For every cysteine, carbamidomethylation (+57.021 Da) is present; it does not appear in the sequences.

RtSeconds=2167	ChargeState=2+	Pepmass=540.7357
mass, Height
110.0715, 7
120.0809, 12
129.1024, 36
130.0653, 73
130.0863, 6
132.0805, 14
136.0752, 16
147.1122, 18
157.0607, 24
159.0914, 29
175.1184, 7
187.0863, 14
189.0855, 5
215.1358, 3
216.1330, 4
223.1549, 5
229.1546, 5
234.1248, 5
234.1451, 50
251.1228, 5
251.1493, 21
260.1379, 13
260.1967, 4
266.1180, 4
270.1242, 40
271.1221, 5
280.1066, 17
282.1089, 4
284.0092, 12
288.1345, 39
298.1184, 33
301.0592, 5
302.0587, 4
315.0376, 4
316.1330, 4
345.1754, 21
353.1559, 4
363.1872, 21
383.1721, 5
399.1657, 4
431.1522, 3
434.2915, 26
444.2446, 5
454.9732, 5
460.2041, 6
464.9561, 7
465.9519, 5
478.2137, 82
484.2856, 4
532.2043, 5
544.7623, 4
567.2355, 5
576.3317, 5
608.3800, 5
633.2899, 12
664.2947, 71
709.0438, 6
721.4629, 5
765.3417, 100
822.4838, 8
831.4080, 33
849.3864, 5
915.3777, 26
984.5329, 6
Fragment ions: y(1)-H2O = 129.1024, y(1)-NH3 = 130.0863, y(1) = 147.1122, immonium W = 159.0914, y(2)-H2O = 216.1330, y(2) = 234.1451, a(2) = 288.1345, b(2)-H2O = 298.1184, b(2) = 316.1330, y(3)-H2O = 345.1754, y(3) = 363.1872, y(6)^2+ = 383.1721, b(3)-H2O = 399.1657, y(4)-H2O = 460.2041, y(4) = 478.2137, int(TWDE) = 532.2043, y(5) = 664.2947, y(6) = 765.3417
Likeliest peptide: EWTWDESK
Assignment confidence: firm
Matched intensity: 51%; Cleavages seen: 6 of 7; Organism: Homo sapiens; Order not shown by the fragments: E1-W2

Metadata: Organism: Homo sapiens. enzyme=trypsin. Which fragmentation method? HCD.